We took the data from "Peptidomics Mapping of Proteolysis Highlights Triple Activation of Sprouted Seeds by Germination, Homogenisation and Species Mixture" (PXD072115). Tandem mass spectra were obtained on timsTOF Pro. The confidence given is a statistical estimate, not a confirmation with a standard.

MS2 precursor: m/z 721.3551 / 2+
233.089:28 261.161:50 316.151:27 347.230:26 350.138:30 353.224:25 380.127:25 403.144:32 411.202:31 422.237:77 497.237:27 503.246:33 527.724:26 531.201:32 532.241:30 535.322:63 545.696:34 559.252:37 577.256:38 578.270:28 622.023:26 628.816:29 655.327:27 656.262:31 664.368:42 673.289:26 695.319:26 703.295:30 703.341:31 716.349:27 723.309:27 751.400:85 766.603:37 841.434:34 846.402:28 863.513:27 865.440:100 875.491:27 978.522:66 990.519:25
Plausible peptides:
* EGYNLNSEIQFK, probability 0.99
Mods: none; Chemical formula: C64H96N16O22; Calculated monoisotopic mass: 1440.6885 Da; Backbone bonds with an ion: 7 of 11; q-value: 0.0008; Species: Cicer arietinum; Neutral mass: 1440.696 Da; Residues whose order the peaks leave open: E1-Y3, Q10-K12
Peak labels:
422.237  y3
535.322  y4
664.368  y5
751.400  y6
865.440  y7
978.522  y8
350.138  b3
577.256  b5
559.252  b5-18
673.289  b6-18